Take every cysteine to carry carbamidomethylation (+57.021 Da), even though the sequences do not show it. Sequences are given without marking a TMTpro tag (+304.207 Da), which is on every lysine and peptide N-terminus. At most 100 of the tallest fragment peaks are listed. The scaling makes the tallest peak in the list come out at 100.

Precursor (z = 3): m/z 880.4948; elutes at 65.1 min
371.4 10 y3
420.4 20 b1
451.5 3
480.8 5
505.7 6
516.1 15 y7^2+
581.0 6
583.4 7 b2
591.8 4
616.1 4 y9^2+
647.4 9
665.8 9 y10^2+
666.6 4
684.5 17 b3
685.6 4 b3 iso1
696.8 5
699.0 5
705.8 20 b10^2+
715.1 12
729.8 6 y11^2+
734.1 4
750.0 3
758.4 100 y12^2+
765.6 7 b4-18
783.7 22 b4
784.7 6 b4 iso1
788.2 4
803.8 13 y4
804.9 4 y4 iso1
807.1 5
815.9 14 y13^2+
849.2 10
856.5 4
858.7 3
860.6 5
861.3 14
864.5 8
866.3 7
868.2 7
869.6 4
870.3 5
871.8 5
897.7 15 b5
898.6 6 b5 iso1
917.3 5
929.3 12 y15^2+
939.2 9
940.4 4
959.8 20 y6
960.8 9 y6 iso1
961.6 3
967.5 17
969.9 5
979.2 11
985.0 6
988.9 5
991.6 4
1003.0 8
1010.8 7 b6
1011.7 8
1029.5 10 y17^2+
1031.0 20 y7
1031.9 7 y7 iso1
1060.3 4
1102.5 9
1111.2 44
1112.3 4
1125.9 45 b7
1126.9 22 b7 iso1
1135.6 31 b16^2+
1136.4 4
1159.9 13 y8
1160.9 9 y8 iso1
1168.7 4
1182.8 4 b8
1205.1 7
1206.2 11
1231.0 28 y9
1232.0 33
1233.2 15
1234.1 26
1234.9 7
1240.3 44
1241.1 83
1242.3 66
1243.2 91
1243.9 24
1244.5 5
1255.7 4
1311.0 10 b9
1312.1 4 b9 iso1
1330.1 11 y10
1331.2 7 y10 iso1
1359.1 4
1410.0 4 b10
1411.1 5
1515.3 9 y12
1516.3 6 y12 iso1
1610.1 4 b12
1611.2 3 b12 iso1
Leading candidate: DYTVNLDGQVAEAGVKPVR
Match confidence: 99%
Alternative assignments: nothing close
Formula: C104[13C]14H193N27[15N]4O36 | Mass error: +1.9 ppm | Source protein: Mediator of RNA polymerase II transcription subunit 26 (MED26, O95402) | Residues: 401-419 | Organism: Homo sapiens | Precursor neutral mass: 2638.463 Da | Order not fixed by the main ion series: G14-V15, P17-R19

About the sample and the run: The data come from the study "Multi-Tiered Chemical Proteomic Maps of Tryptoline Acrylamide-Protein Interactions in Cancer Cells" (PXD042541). Taxon: Homo sapiens. Conditions of this sample: strain: Ramos; material: cells. For digestion, trypsin was used. Fragmented using CID. Fragments were measured at unit resolution, so match them within 0.5 m/z.